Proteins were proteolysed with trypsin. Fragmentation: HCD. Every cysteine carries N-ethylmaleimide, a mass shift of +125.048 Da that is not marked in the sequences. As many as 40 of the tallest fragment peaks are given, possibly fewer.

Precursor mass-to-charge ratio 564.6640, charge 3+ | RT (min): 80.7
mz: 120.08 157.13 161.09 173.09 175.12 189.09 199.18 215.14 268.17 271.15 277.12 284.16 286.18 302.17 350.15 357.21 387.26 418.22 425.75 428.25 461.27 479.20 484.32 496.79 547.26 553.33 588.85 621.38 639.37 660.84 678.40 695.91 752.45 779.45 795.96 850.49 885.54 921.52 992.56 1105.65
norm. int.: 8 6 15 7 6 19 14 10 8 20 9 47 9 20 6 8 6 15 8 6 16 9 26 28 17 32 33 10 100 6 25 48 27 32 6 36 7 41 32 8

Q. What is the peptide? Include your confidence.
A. TSLITALAAATGHPLVR, 99%

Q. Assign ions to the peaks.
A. y1 = 175.12; y4 = 484.32; y5 = 621.38; y6 = 678.40; y7 = 779.45; y8 = 850.49; y8 2+ = 425.75; y9 = 921.52; y9 2+ = 461.27; y10 = 992.56; y10 2+ = 496.79; y11 = 1105.65; y11 2+ = 553.33; y12 2+ = 588.85; y13 2+ = 639.37; y14 2+ = 695.91; y15 2+ = 752.45; y16 2+ = 795.96; b2 = 189.09; b3 = 302.17; b3-H2O = 284.16; a2 = 161.09; internal-TA = 173.09; internal-IT = 215.14; internal-ITA-H2O = 268.17; internal-ITA = 286.18; internal-TALA = 357.21

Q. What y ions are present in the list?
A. y1, y4, y5, y6, y7, y8, y9, y10, y11, y12, y13, y14, y15 and y16.